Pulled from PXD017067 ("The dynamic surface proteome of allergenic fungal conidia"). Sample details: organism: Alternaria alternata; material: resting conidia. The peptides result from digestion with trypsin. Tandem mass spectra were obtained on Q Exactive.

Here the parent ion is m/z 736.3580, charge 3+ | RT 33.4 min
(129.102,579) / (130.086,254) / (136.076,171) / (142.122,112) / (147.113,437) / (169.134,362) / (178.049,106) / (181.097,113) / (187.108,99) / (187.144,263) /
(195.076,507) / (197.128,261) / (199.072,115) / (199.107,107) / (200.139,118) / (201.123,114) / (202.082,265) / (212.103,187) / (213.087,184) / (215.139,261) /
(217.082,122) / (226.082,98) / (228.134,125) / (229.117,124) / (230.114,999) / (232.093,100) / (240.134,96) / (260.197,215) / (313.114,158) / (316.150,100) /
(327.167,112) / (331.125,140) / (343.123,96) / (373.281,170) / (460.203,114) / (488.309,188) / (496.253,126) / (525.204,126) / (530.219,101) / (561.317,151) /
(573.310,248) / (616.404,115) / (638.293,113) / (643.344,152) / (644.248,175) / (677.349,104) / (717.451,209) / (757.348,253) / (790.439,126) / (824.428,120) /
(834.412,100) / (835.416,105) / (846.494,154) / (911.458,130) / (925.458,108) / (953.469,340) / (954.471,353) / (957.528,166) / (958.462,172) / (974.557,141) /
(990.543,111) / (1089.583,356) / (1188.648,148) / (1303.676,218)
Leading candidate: TQNSESGSLDVDQETKDLLK (99%)
Modified residues: none
Elemental formula: C90H151N25O39
Matched intensity: 46%
Cleavages seen: 13 of 19
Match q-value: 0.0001
Protein: Ribosomal protein S17e (AA0117_g1326, A0A177DY93)
Residues: 94-113
Observed mass: 2206.052 Da
Termini: one end was not made by the enzyme
Residues whose order the peaks leave open: T1-Q2, N3-E5, S6-L9
Labelled peaks:
(129.102,579) [y1-H2O] / (130.086,254) [y1-NH3] / (136.076,171) [unassigned] / (142.122,112) [unassigned] / (147.113,437) [y1] / (169.134,362) [unassigned] / (178.049,106) [unassigned] / (181.097,113) [unassigned] / (187.108,99) [unassigned] / (187.144,263) [y3++] /
(195.076,507) [unassigned] / (197.128,261) [unassigned] / (199.072,115) [unassigned] / (199.107,107) [unassigned] / (200.139,118) [unassigned] / (201.123,114) [unassigned] / (202.082,265) [unassigned] / (212.103,187) [b2-H2O] / (213.087,184) [b2-NH3] / (215.139,261) [unassigned] /
(217.082,122) [unassigned] / (226.082,98) [unassigned] / (228.134,125) [unassigned] / (229.117,124) [unassigned] / (230.114,999) [b2] / (232.093,100) [internal-SGS] / (240.134,96) [unassigned] / (260.197,215) [y2] / (313.114,158) [internal-NSE-H2O] / (316.150,100) [internal-SLD] /
(327.167,112) [unassigned] / (331.125,140) [internal-NSE] / (343.123,96) [unassigned] / (373.281,170) [y3] / (460.203,114) [unassigned] / (488.309,188) [y4] / (496.253,126) [unassigned] / (525.204,126) [unassigned] / (530.219,101) [unassigned] / (561.317,151) [unassigned] /
(573.310,248) [unassigned] / (616.404,115) [y5] / (638.293,113) [unassigned] / (643.344,152) [unassigned] / (644.248,175) [unassigned] / (677.349,104) [unassigned] / (717.451,209) [y6] / (757.348,253) [unassigned] / (790.439,126) [unassigned] / (824.428,120) [y15++] /
(834.412,100) [unassigned] / (835.416,105) [unassigned] / (846.494,154) [y7] / (911.458,130) [unassigned] / (925.458,108) [unassigned] / (953.469,340) [unassigned] / (954.471,353) [unassigned] / (957.528,166) [y8-NH3] / (958.462,172) [unassigned] / (974.557,141) [y8] /
(990.543,111) [unassigned] / (1089.583,356) [y9] / (1188.648,148) [y10] / (1303.676,218) [y11]